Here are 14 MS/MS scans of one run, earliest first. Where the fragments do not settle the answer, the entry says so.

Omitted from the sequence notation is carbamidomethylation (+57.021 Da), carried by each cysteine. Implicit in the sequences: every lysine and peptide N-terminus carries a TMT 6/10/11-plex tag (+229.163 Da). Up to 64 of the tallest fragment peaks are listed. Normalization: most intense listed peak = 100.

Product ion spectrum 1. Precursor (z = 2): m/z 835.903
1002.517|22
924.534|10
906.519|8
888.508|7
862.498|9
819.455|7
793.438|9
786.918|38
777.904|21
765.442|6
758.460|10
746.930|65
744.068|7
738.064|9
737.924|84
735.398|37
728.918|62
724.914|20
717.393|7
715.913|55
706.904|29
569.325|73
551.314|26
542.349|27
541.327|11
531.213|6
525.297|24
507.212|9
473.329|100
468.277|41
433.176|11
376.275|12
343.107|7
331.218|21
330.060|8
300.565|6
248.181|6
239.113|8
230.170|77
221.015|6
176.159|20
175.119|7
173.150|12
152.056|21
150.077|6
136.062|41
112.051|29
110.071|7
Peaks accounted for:
376.275	y1 +K
473.329	y2 +P
331.218	b1 +T
468.277	b2 +H
569.325	b3 +T
542.349	y3-H3PO4
551.314	b3-H2O
735.398	b5-H3PO4
541.327	a3
786.918	p-H3PO4^2
110.071	H immonium
230.170	intact tag
Best candidate: THTPS[Phospho]PTS[Phospho]PK
How sure: 60%
Other candidates: THT[Phospho]PSPTS[Phospho]PK (prob. 30%); THTPSPT[Phospho]S[Phospho]PK (prob. 5%)
The peaks do not settle the modification site.
Species: Mus musculus

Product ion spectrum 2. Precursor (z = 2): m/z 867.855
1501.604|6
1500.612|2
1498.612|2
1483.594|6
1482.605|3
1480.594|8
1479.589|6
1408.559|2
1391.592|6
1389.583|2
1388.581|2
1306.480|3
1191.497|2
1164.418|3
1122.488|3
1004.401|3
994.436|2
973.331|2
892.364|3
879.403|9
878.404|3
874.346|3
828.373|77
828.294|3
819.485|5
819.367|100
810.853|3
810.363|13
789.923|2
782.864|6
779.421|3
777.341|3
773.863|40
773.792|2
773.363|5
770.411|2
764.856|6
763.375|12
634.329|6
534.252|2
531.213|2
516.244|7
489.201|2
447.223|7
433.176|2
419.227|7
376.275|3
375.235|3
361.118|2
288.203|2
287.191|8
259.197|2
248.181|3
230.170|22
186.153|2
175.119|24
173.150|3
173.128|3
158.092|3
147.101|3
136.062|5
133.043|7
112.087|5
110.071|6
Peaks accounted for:
175.119	y1 +R
288.203	y2 +L
375.235	y3 +S
634.329	y5 +CV
763.375	y6 +E
878.404	y7 +D
287.191	b1 +G
447.223	b2 +C
158.092	y1-NH3
516.244	b3-H3PO4
259.197	a1
419.227	a2
112.087	R-NH3 immonium
133.043	C(cam) immonium
230.170	intact tag
Best candidate: GCS[Phospho]QDDECVSLR
How sure: 99%
Other candidates: none
Mods: phosphorylation on S3
Calculated monoisotopic mass: 1733.6953 Da
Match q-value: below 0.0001
Species: Mus musculus

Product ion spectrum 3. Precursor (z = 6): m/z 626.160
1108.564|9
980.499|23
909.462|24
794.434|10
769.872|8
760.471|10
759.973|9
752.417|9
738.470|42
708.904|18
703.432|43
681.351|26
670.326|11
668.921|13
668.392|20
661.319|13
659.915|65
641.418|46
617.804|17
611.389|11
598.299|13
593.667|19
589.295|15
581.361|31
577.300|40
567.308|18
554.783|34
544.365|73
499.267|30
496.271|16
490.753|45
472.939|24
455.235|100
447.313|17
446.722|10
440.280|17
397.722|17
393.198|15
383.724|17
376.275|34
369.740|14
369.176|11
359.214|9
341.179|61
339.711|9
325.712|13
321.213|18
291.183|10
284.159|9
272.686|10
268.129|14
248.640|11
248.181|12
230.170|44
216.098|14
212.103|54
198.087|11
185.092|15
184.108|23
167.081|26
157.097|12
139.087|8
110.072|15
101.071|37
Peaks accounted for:
376.275	y1 +K
447.313	y2 +A
544.365	y3 +P
272.686	y3^2
641.418	y4 +P
321.213	y4^2
738.470	y5 +P
369.740	y5^2
708.904	y9^2
472.939	y9^3
752.417	y10^2 +S
359.214	b1 +E
496.271	b2 +H
248.640	b2^2
567.308	b3 +A
284.159	b3^2
681.351	b4 +N
341.179	b4^2
794.434	b5 +I
397.722	b5^2
909.462	b6 +D
455.235	b6^2
980.499	b7 +A
490.753	b7^2
1108.564	b8 +Q
554.783	b8^2
598.299	b9^2 +S
670.326	b11^2 +GS
769.872	b13^2 +QA
611.389	y8-H3PO4^2
659.915	y9-H3PO4^2
703.432	y10-H3PO4^2
759.973	y11-H3PO4^2
446.722	b6-NH3^2
589.295	b9-H2O^2
617.804	b10-H2O^2
661.319	b11-H2O^2
157.097	int(PS-CO)
167.081	int(PS-H2O)
184.108	int(PN-CO)
185.092	int(PS)
198.087	int(QS-H2O)
212.103	int(PN)
216.098	int(QS)
101.071	Q immonium
110.072	H immonium
230.170	intact tag
760.471	y11-H3PO4^2+i
Best candidate: EHANIDAQSGSQAPNPSTTISPGKS[Phospho]PPPAK
How sure: 98%
Other candidates: none
Mods: phosphorylation on S25
Calculated monoisotopic mass: 3750.9187 Da
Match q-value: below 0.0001
Species: Mus musculus

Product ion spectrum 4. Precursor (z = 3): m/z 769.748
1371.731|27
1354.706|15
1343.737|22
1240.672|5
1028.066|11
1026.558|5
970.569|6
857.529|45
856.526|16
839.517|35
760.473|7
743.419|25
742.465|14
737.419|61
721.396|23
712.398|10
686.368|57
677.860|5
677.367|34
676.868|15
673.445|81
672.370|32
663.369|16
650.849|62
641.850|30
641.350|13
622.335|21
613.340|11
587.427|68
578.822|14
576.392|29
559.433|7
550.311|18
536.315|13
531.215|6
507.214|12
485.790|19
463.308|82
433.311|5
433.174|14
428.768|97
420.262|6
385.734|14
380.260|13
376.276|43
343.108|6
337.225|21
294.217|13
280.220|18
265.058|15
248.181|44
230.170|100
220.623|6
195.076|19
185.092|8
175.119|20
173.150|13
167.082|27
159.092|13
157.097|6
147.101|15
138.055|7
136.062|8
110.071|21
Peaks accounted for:
376.276	y1 +K
463.308	y2 +S
576.392	y3 +L
673.445	y4 +P
337.225	y4^2
760.473	y5 +S
857.529	y6 +P
587.427	b1 +K
294.217	b1^2
742.465	y5-H2O
839.517	y6-H2O
420.262	y6-H2O^2
1240.672	y11-H3PO4
1354.706	y12-H3PO4
677.860	y12-H3PO4^2
641.350	b9-H3PO4^2
676.868	b10-H3PO4^2
559.433	a1
230.170	intact tag
Best candidate: KPGNNEGS[Phospho]GAPSPLSK
How sure: 99%
Other candidates: none
Mods: phosphorylation on S8
Calculated monoisotopic mass: 2306.2240 Da
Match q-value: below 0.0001
Species: Mus musculus

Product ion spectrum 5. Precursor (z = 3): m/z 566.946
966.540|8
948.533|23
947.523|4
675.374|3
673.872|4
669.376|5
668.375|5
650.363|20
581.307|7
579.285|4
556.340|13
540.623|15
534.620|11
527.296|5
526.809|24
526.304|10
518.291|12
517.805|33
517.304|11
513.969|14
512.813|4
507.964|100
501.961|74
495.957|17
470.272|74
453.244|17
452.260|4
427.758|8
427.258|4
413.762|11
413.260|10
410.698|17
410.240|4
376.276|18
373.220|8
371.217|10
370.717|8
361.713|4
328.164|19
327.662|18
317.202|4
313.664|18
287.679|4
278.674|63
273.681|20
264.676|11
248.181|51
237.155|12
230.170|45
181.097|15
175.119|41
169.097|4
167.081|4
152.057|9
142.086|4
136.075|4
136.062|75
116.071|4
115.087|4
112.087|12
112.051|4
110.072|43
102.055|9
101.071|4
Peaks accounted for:
175.119	y1 +R
373.220	y3 +PT
470.272	y4 +P
317.202	b1 +S
237.155	b2^2 +R
327.662	b3^2 +T[Phospho]
452.260	y4-H2O
453.244	y4-NH3
650.363	y6-H3PO4
947.523	y9-H3PO4
556.340	b3-H3PO4
278.674	b3-H3PO4^2
370.717	b5-H3PO4^2
410.698	b5-H2O^2
427.258	b6-H3PO4^2
112.087	R-NH3 immonium
230.170	intact tag
Best candidate: SRT[Phospho]PSLPT[Phospho]PPTR
How sure: 85%
Other candidates: SRT[Phospho]PS[Phospho]LPTPPTR (prob. 15%)
The peaks do not settle the modification site.
Mods: phosphorylation on T3 and phosphorylation on T8
Calculated monoisotopic mass: 1697.8106 Da
Species: Mus musculus

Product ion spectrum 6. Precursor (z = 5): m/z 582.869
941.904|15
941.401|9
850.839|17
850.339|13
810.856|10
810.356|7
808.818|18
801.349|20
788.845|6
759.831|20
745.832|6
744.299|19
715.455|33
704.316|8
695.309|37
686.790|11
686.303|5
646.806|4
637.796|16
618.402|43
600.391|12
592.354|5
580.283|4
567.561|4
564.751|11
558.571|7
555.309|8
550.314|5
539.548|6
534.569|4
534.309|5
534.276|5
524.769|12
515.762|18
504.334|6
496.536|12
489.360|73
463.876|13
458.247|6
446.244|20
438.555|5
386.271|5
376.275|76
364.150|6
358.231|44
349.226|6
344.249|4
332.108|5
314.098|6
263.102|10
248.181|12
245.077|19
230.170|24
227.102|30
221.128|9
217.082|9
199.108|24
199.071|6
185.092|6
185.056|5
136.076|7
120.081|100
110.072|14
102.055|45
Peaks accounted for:
376.275	y1 +K
489.360	y2 +L
618.402	y3 +E
715.455	y4 +P
358.231	y4^2
386.271	b1 +R
564.751	b6^2
686.790	b8^2 +ED
744.299	b9^2 +D
496.536	b9^3
808.818	b10^2 +E
539.548	b10^3
600.391	y3-H2O
349.226	y4-H2O^2
592.354	b3-H3PO4
458.247	b5-H3PO4^2
515.762	b6-H3PO4^2
580.283	b7-H3PO4^2
637.796	b8-H3PO4^2
695.309	b9-H3PO4^2
759.831	b10-H3PO4^2
810.356	b11-H3PO4^2
850.339	b11-H2O^2
941.401	b13-H3PO4^2
185.092	int(SP)
199.071	int(ES-H2O)
199.108	int(PE-CO)
217.082	int(ES)
227.102	int(PE)
245.077	int(DE)
263.102	int(FD)
314.098	int(DES-H2O)
332.108	int(DES)
364.150	int(TFD)
102.055	E immonium
110.072	H immonium
120.081	F immonium
230.170	intact tag
810.856	b11-H3PO4^2+i
850.839	b11-H2O^2+i
941.904	b13-H3PO4^2+i
Best candidate: RHS[Phospho]WHDEDDETFDESPELK
How sure: 99%
Other candidates: none
Mods: phosphorylation on S3
Calculated monoisotopic mass: 2909.2911 Da
Species: Mus musculus

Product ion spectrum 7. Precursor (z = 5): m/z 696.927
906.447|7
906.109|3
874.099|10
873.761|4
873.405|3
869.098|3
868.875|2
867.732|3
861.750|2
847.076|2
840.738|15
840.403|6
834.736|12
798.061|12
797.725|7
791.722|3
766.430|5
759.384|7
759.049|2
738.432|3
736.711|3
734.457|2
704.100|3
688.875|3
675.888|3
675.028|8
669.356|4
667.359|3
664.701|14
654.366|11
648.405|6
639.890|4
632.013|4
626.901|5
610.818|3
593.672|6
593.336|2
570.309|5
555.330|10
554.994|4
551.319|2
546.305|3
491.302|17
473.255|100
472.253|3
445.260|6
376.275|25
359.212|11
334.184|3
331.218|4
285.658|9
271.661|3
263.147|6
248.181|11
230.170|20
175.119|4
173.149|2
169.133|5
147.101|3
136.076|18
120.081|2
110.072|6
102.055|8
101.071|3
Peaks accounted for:
376.275	y1 +K
491.302	y2 +D
654.366	y3 +Y
554.994	y10^3
593.336	y11^3 +D
359.212	b1 +E
473.255	b2 +N
570.309	b3 +P
667.359	b4 +P
766.430	b5 +V
331.218	a1
445.260	a2
738.432	a5
102.055	E immonium
136.076	Y immonium
230.170	intact tag
Best candidate: ENPPVEDS[Phospho]S[Phospho]DEDDKRNPGNLYDK
How sure: 85%
Other candidates: none
Mods: phosphorylation on S8 and phosphorylation on S9
Calculated monoisotopic mass: 3479.5740 Da
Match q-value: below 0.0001
Species: Mus musculus

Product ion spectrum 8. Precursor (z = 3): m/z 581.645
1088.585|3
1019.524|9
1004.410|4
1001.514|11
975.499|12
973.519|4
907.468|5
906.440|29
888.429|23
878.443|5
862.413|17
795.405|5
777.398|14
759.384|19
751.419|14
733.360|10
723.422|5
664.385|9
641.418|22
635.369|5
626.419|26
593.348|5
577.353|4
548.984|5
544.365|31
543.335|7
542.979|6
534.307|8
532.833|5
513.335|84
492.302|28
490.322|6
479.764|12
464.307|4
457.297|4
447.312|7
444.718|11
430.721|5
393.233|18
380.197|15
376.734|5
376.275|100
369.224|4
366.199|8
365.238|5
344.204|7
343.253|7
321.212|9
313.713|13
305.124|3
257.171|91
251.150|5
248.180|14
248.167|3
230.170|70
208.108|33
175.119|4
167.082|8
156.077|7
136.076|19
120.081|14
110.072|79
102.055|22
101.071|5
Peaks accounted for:
376.275	y1 +K
513.335	y2 +H
257.171	y2^2
626.419	y3 +L
313.713	y3^2
393.233	b1 +Y
492.302	b2 +V
593.348	b3 +T
1004.410	b6 +S[Phospho]DE
777.398	b5-H3PO4
906.440	b6-H3PO4
1019.524	b7-H3PO4
365.238	a1
464.307	a2
548.984	p-H3PO4^3
251.150	int(LH)
102.055	E immonium
110.072	H immonium
136.076	Y immonium
230.170	intact tag
Best candidate: YVTS[Phospho]DELLHK
How sure: 95%
Other candidates: none
Mods: phosphorylation on S4
Calculated monoisotopic mass: 1741.9057 Da
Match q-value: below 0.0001
Species: Mus musculus

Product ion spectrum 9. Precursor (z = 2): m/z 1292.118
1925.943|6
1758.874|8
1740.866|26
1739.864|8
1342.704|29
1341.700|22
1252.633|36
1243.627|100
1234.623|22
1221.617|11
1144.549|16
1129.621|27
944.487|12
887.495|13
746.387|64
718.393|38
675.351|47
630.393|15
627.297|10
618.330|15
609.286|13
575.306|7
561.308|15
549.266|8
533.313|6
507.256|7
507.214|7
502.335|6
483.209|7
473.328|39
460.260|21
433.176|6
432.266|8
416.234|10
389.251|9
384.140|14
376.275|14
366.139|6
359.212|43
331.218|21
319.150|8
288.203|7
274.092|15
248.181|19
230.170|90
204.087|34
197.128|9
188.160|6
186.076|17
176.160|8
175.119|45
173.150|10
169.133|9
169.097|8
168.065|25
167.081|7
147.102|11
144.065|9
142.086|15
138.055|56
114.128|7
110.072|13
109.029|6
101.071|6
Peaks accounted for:
175.119	y1 +R
288.203	y2 +I
389.251	y3 +T
502.335	y4 +L
630.393	y5 +Q
887.495	y7 +QE
1129.621	y9 +LE
1341.700	y11 +PD
359.212	b1 +E
460.260	b2 +T
561.308	b3 +T
618.330	b4 +G
675.351	b5 +G
746.387	b6 +A
944.487	b8 +PT
1739.864	y15-H3PO4
1144.549	b10-H3PO4
331.218	a1
432.266	a2
533.313	a3
718.393	a6
101.071	Q immonium
230.170	intact tag
1342.704	y11+i
Best candidate: ETTGGAPTMS[Phospho]PDLEQEQLTIR
How sure: 98%
Other candidates: none
Mods: phosphorylation on S10
Calculated monoisotopic mass: 2582.2138 Da
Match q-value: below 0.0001
Species: Mus musculus

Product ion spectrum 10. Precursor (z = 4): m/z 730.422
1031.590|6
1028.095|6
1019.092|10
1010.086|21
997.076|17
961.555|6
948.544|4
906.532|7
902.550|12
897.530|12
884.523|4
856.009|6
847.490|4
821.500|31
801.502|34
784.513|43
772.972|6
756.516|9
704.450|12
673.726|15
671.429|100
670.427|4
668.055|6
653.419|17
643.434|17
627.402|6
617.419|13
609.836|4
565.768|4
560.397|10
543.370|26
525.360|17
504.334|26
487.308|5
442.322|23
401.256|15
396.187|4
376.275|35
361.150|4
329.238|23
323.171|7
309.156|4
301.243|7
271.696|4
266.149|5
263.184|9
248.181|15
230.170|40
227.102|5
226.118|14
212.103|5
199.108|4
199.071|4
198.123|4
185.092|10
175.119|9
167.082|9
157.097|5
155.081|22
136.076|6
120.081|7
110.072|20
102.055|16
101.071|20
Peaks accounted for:
376.275	y1 +K
504.334	y2 +Q
617.419	y3 +L
704.450	y4 +S
801.502	y5 +P
401.256	y5^2
902.550	y6 +T
1031.590	y7 +E
772.972	y10^2 +GKV
821.500	y11^2 +P
329.238	b1 +V
442.322	b2 +I
543.370	b3 +T
671.429	b4 +Q
784.513	b5 +I
487.308	y2-NH3
856.009	y12-H3PO4^2
906.532	y13-H3PO4^2
1019.092	y16-H3PO4^2
525.360	b3-H2O
653.419	b4-H2O
301.243	a1
643.434	a4
756.516	a5
155.081	int(PG)
157.097	int(PS-CO)
167.082	int(PS-H2O)
185.092	int(PS)
199.108	int(TP)
226.118	int(PGA)
101.071	Q immonium
102.055	E immonium
230.170	intact tag
Best candidate: VITQIPGATS[Phospho]PGKVETPSLQK
How sure: 98%
Other candidates: none
Mods: phosphorylation on S10
Calculated monoisotopic mass: 2917.6498 Da
Species: Mus musculus

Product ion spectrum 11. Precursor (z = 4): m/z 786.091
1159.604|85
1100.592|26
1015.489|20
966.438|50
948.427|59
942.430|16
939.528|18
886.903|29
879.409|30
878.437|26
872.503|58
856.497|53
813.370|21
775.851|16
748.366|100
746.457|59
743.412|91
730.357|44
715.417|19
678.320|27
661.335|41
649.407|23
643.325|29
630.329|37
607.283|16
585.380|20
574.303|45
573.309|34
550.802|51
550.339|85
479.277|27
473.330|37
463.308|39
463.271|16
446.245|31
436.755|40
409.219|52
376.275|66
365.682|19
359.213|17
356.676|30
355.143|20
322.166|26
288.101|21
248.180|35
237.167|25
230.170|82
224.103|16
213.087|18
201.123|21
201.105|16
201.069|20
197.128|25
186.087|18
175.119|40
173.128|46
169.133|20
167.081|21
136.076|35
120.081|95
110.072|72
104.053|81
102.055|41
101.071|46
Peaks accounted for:
175.119	y1 +R
409.219	y3 +FS
942.430	y8
446.245	b2 +SE
574.303	b3 +Q
661.335	b4 +S
748.366	b5 +S
879.409	b6 +M
966.438	b7 +S
607.283	y5-CH4SO
678.320	y6-CH4SO
878.437	y8-CH4SO
1015.489	y9-CH4SO
643.325	b4-H2O
730.357	b5-H2O
948.427	b7-H2O
101.071	Q immonium
102.055	E immonium
104.053	M immonium
110.072	H immonium
120.081	F immonium
230.170	intact tag
Best candidate: SEQSSMSIEFGQES[Phospho]PEHSLAM[Oxidation]DFSR
How sure: 85%
Other candidates: none
Mods: phosphorylation on S14 and oxidation on M21
Calculated monoisotopic mass: 3140.3307 Da
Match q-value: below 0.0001
Species: Mus musculus

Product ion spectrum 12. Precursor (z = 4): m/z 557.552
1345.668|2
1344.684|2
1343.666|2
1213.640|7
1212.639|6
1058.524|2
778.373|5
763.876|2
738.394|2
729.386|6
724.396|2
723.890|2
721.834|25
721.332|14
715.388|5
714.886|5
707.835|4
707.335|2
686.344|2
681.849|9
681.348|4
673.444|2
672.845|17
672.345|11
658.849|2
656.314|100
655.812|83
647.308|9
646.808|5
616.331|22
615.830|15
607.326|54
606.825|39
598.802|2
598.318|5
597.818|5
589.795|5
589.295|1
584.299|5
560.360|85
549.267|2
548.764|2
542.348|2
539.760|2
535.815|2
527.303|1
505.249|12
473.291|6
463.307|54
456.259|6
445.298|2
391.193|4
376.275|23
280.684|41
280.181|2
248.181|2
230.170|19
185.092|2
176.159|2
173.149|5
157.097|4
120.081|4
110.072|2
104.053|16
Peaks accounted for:
376.275	y1 +K
463.307	y2 +S
560.360	y3 +P
280.684	y3^2
673.444	y4 +L
391.193	b4^2
505.249	b6^2 +LD
548.764	b7^2 +S
655.812	b9^2 +VD
721.332	b10^2 +M
445.298	y2-H2O
542.348	y3-H2O
658.849	y10-NH3^2
715.388	y11-NH3^2
527.303	b3-H3PO4
456.259	b6-H3PO4^2
539.760	b7-H2O^2
589.295	b8-H2O^2
1212.639	b9-H3PO4
606.825	b9-H3PO4^2
646.808	b9-H2O^2
672.345	b10-H3PO4^2
157.097	int(PS-CO)
185.092	int(PS)
104.053	M immonium
230.170	intact tag
549.267	b7^2+i
607.326	b9-H3PO4^2+i
656.314	b9^2+i
672.845	b10-H3PO4^2+i
721.834	b10^2+i
1213.640	b9-H3PO4+i
Best candidate: S[Phospho]LDRLDSVDMLLPSK
How sure: 99%
Other candidates: none
Mods: phosphorylation on S1
Calculated monoisotopic mass: 2226.1737 Da
Species: Mus musculus

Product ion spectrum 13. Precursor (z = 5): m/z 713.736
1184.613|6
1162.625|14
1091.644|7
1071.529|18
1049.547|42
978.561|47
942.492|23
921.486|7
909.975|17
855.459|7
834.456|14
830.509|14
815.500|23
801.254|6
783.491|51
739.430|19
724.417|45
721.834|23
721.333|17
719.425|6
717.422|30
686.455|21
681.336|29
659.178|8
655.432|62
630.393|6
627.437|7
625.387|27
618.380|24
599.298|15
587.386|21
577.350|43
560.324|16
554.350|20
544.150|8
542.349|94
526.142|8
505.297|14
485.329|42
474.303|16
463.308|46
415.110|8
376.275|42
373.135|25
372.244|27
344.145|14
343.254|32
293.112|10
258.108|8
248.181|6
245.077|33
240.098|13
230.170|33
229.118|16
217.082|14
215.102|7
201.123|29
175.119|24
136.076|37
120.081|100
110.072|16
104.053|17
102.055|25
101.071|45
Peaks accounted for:
376.275	y1 +K
463.308	y2 +S
577.350	y3 +N
724.417	y4 +F
855.459	y5 +M
942.492	y6 +S
1071.529	y7 +E
1184.613	y8 +I
372.244	b2 +AA
485.329	b3 +L
542.349	b4 +G
655.432	b5 +L
783.491	b6 +Q
560.324	y3-NH3
627.437	a5
201.123	int(DI-CO)
215.102	int(VD)
217.082	int(ES)
229.118	int(DI)
240.098	int(EQ-H2O)
245.077	int(DE)
258.108	int(EQ)
344.145	int(DID)
373.135	int(DEQ)
101.071	Q immonium
102.055	E immonium
104.053	M immonium
120.081	F immonium
230.170	intact tag
Best candidate: AALGLQDS[Phospho]DDEDAAVDIDEQIESMFNSK
How sure: 90%
Other candidates: none
Mods: phosphorylation on S8
Calculated monoisotopic mass: 3563.6268 Da
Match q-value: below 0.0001
Species: Mus musculus

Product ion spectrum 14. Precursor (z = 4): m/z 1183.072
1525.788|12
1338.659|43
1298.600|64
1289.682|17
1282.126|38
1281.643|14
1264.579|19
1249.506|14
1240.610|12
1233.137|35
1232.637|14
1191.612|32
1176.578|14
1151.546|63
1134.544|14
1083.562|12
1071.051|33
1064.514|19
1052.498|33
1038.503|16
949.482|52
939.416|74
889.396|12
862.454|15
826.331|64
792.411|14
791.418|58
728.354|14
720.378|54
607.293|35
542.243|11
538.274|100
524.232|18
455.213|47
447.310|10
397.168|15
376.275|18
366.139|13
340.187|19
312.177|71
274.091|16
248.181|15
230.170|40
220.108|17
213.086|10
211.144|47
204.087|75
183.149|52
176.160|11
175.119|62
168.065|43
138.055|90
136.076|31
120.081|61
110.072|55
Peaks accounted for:
175.119	y1 +R
312.177	y2 +H
538.274	y4 +PE
889.396	y7 +AIS[Phospho]
524.232	y9^2 +SA
1249.506	y11 +SD
397.168	b1 +S[Phospho]
826.331	b4 +WQD
939.416	b5 +L
1052.498	b6 +I
607.293	y5-H3PO4
720.378	y6-H3PO4
791.418	y7-H3PO4
862.454	y8-H3PO4
949.482	y9-H3PO4
1064.514	y10-H3PO4
1151.546	y11-H3PO4
1298.600	y12-H3PO4
728.354	b4-H3PO4
1083.562	b7-H3PO4
1264.579	b8-H2O
1282.126	b20-NH3^2
1338.659	b21-NH3^2
183.149	int(PL-CO)
211.144	int(PL)
340.187	int(PLE)
455.213	int(PLED)
542.243	int(PLEDS)
110.072	H immonium
120.081	F immonium
136.076	Y immonium
230.170	intact tag
Best candidate: S[Phospho]WQDLIETPLTSSGLHYLQTLPLEDSVFSDSAAIS[Phospho]PEHR
How sure: 90%
Other candidates: none
Mods: phosphorylation on S1 and phosphorylation on S35
Calculated monoisotopic mass: 4728.2241 Da
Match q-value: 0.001
Species: Mus musculus

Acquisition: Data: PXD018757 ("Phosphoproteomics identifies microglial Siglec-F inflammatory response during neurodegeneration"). The biological material was derived from Mus musculus. enzyme=trypsin. Fragmentation | HCD.